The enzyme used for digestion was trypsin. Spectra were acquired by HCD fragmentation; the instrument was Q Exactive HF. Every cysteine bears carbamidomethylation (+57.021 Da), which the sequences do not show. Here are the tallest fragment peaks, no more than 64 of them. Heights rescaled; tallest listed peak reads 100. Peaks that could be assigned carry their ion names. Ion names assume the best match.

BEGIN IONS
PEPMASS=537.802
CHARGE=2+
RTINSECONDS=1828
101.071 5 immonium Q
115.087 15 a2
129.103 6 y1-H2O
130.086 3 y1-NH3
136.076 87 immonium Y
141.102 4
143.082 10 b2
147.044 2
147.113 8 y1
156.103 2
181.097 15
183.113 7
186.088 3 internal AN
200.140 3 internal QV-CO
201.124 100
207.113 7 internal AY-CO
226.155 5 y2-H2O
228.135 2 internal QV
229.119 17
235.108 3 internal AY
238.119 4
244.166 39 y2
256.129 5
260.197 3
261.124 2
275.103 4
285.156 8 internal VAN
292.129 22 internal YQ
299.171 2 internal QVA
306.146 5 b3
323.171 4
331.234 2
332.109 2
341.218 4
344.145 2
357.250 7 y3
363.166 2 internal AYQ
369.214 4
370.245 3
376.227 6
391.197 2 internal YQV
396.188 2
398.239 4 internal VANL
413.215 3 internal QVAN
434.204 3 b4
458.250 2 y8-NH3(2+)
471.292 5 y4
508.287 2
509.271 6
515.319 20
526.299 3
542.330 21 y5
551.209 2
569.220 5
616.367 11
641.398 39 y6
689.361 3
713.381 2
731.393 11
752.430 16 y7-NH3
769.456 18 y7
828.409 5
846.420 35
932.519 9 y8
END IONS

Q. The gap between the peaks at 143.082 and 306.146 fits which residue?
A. The two peaks differ by 163.064; this matches tyrosine (Y), residue mass 163.063.

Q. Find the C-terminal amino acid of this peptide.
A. Lysine (K).

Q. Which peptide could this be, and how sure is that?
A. AAYQVANLPK
Est. probability: 0.99
Other possibilities: none in contention
Further peaks fit a co-eluting peptide: DLDDTPSAIK, 2+, precursor 537.77. Ions: b2 229.119, y2 260.197, y3 331.234, b3 344.145, y5 515.319, y6 616.367, y7 731.393, y8 846.420